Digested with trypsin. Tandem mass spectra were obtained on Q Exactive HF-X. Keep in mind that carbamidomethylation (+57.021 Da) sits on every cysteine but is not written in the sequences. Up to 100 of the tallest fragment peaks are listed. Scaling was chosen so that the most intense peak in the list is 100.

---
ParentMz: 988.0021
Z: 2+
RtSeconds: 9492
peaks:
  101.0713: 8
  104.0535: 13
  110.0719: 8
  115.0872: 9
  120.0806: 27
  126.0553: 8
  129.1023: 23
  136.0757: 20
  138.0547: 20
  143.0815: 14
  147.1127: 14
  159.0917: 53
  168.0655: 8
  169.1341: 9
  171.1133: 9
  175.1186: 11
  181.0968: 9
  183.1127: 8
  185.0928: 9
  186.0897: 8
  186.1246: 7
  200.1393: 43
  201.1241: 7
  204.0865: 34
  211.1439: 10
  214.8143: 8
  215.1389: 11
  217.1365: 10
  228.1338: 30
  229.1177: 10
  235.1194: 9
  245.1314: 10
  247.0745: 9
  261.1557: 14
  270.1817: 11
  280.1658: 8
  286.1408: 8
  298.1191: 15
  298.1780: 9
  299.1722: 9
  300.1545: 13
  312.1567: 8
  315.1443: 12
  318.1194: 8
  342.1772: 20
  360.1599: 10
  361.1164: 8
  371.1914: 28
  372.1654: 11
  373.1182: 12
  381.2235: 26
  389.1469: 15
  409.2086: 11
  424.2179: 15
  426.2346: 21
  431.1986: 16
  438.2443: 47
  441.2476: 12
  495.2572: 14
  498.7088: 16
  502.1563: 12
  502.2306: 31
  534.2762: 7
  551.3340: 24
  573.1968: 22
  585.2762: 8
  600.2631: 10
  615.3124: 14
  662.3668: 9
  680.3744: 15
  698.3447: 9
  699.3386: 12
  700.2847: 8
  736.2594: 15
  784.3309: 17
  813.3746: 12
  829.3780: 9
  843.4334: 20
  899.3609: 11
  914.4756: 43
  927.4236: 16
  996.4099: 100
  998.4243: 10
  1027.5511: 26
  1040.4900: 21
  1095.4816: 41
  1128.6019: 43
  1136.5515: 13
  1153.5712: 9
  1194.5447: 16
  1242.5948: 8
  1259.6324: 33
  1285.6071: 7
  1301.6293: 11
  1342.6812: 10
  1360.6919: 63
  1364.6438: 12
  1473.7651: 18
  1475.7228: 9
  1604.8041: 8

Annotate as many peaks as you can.
  104.05 M immonium
  110.07 H immonium
  115.09 a2
  129.10 y1-H2O
  136.08 Y immonium
  143.08 b2
  147.11 y1
  300.15 int. ALD
  360.16 int. LDM
  371.19 b4
  381.22 y3
  438.24 y4
  502.23 b5
  551.33 y5
  615.31 b6
  662.37 y6-H2O
  680.37 y6
  698.34 b7-H2O
  843.43 y7
  914.48 y8
  1027.55 y9
  1128.60 y10
  1242.59 y11-NH3
  1259.63 y11
  1342.68 y12-H2O
  1360.69 y12
  1473.77 y13
  1604.80 y14

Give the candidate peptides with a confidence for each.
AALDMLTMTLAYELGPHK
Confidence: 0.99